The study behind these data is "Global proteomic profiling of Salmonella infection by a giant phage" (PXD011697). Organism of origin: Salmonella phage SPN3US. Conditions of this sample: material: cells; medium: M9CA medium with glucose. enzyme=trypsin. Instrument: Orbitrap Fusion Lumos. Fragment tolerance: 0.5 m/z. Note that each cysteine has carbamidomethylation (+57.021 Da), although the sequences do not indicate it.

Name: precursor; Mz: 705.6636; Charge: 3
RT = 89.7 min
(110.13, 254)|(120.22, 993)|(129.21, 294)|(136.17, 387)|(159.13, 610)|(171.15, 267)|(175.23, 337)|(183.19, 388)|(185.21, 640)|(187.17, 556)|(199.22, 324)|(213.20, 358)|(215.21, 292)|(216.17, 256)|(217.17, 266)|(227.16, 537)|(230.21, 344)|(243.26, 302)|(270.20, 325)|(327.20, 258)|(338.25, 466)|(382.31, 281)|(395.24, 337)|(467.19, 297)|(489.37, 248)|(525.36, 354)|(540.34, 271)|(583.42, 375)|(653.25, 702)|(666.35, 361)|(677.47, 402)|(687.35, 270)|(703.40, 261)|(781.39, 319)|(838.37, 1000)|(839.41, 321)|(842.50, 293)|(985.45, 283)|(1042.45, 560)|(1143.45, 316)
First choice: GETQINTDLTGFGQWEYR [very high, 99%]
Formula: C93H135N25O32; Theoretical neutral mass: 2113.9705 Da; Precursor error: -0.7 ppm; Bonds covered: 10 of 17; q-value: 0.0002
Ion assignments: 838.37 y6, 120.22 F immonium, 653.25 y4, 159.13 W immonium, 1042.45 y8, 187.17 b2, 338.25 y2, 136.17 Y immonium, 175.23 y1, 839.41 y6 13C, 781.39 y5, 1143.45 y9, 467.19 y3, 985.45 y7, 327.20 y4^2+